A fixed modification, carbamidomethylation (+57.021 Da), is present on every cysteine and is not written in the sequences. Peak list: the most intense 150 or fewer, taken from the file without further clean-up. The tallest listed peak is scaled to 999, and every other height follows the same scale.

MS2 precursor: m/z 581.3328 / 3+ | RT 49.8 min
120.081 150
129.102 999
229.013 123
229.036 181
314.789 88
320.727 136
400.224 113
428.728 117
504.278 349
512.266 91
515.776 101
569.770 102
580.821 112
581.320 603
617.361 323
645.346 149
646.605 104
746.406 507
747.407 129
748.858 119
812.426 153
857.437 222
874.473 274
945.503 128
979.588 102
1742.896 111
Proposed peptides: {"KKQIAVEAQEILRTD": "probable, 90%"}
Elemental formula: C75H132N22O25; Monoisotopic mass: 1740.9734 Da; Residues whose order the peaks leave open: Q3-E7, L12-D15
Ions assigned: 129.102 is b2++ | 746.406 is y6 | 504.278 is y4 | 617.361 is y5 | 874.473 is y7 | 857.437 is y7-NH3 | 747.407 is y6 M+1 | 945.503 is y8 | 428.728 is y7-H2O++

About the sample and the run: The origin of the sample is Homo sapiens. Sample details: material: frontal cortex; clinical group: Alzheimer's disease. The protease here was Lys-N. Peptides were fragmented with HCD and the spectra were recorded on Orbitrap Eclipse.